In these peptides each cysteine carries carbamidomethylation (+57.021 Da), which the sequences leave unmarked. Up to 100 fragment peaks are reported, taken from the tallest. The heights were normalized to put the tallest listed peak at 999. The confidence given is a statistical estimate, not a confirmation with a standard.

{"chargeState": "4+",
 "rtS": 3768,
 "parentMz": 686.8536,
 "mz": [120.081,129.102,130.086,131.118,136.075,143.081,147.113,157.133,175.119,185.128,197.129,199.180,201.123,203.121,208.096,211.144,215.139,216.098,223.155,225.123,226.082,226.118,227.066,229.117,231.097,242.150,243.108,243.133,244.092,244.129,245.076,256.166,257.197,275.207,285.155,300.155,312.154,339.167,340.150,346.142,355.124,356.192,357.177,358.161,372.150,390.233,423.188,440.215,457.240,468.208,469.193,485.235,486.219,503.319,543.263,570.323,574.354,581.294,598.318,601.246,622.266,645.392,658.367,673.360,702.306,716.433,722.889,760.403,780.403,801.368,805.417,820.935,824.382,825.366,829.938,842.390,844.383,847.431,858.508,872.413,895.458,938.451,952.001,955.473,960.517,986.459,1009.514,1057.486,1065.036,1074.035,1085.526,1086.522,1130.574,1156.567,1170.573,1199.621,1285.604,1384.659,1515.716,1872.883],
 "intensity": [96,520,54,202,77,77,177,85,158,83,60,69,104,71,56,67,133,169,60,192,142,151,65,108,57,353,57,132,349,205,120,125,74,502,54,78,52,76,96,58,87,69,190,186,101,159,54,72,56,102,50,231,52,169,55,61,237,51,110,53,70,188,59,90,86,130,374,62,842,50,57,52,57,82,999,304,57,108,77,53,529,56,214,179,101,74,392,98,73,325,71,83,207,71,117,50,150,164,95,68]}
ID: LQNEIEDLMVDVERSN(deam)AAAAALDKK
Match confidence: 99%
Calculated mass: 2743.3698 Da; Mass error: +5.6 ppm; Explained intensity: 78%; Bond coverage: 19 of 24; Neutral mass: 2743.385 Da
Interpreted peaks: 147.113 = y(1), 275.207 = y(2), 390.233 = y(3), 503.319 = y(4), 574.354 = y(5), 645.392 = y(6), 716.433 = y(7), 858.508 = y(9), 673.360 = y(13)²⁺, 722.889 = y(14)²⁺, 780.403 = y(15)²⁺, 829.938 = y(16)²⁺, 895.458 = y(17)²⁺, 952.001 = y(18)²⁺, 1009.514 = y(19)²⁺, 1074.035 = y(20)²⁺, 1130.574 = y(21)²⁺, 242.150 = b(2), 356.192 = b(3), 485.235 = b(4), 598.318 = b(5), 842.390 = b(7), 955.473 = b(8), 1086.522 = b(9), 129.102 = y(1)-H2O, 130.086 = y(1)-NH3, 257.197 = y(2)-H2O, 820.935 = y(16)-H2O²⁺, 1065.036 = y(20)-H2O²⁺, 225.123 = b(2)-NH3, 339.167 = b(3)-NH3, 468.208 = b(4)-NH3, 581.294 = b(5)-NH3, 824.382 = b(7)-H2O, 825.366 = b(7)-NH3, 938.451 = b(8)-NH3, 457.240 = a(4), 570.323 = a(5), 143.081 = int AA, 157.133 = int AL-CO, 185.128 = int AL, 201.123 = int DL-CO, 215.139 = int EI-CO, 216.098 = int NE-CO, 226.082 = int NE-H2O, 227.066 = int ED-H2O, 229.117 = int DL, 243.108 = int QN, 243.133 = int EI, 244.092 = int NE, 244.129 = int DK, 245.076 = int ED, 256.166 = int AAL, 285.155 = int AAAA, 300.155 = int ALD, 340.150 = int IED-H2O, 346.142 = int MVD, 357.177 = int NEI, 358.161 = int IED, 372.150 = int QNE, 486.219 = int NEIE

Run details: Species of origin: Homo sapiens. Recorded for this sample: clinical group: histologically normal; time: fetal; material: heart; extract: basic reversed-phase peptide fractionation; method: basic reversed-phase fractionation, LTQ Orbitrap Elite; fraction: 21. Digestion protease: trypsin. These are HCD spectra.